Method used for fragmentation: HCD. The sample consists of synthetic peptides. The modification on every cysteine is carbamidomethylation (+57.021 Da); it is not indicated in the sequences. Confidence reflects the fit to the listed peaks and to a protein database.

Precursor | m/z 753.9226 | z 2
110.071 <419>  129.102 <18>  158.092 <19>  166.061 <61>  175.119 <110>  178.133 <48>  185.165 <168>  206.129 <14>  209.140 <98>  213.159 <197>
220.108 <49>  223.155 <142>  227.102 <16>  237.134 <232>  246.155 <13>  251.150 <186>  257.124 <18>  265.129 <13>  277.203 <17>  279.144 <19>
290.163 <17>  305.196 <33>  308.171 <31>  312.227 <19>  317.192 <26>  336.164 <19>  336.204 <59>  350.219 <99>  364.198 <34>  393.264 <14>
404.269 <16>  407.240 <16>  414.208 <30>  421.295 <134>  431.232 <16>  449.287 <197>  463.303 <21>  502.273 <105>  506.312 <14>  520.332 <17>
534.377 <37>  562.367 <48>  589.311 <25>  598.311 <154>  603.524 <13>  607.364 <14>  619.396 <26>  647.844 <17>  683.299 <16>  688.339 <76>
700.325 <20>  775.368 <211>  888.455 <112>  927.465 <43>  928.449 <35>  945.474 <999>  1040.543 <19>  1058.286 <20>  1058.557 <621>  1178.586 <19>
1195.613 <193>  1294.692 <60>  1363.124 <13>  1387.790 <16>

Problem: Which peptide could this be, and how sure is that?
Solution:
#1 IVVHLGLSGEANAAR - very high

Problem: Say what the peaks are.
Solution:
110.071 immonium H
158.092 y1-NH3
175.119 y1
185.165 a2
209.140 internal-VH-CO
213.159 b2
223.155 internal-HL-CO
237.134 internal-VH
246.155 y2
251.150 internal-HL
257.124 internal-ANA
308.171 internal-HLG
312.227 b3
317.192 y3
336.204 internal-VVH
350.219 internal-VHL
407.240 internal-VHLG
414.208 y4-NH3
431.232 y4
449.287 b4
502.273 y5
534.377 a5
562.367 b5
589.311 y12-H2O^2+
598.311 y12^2+
619.396 b6
647.844 y13^2+
688.339 y7
775.368 y8
888.455 y9
927.465 y10-H2O
928.449 y10-NH3
945.474 y10
1040.543 y11-H2O
1058.557 y11
1178.586 y12-NH3
1195.613 y12
1294.692 y13

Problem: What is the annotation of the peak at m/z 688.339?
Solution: The peak at m/z 688.339 is the ion y7, which here means the last 7 residues (GEANAAR), charge 1+.

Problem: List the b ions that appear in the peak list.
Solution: b2, b3, b4, b5 and b6.

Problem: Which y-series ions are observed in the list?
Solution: y1, y2, y3, y4, y5, y7, y8, y9, y10, y11, y12 and y13.

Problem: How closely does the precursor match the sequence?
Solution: The calculated value is m/z 753.9230, and the resulting error is -0.5 ppm.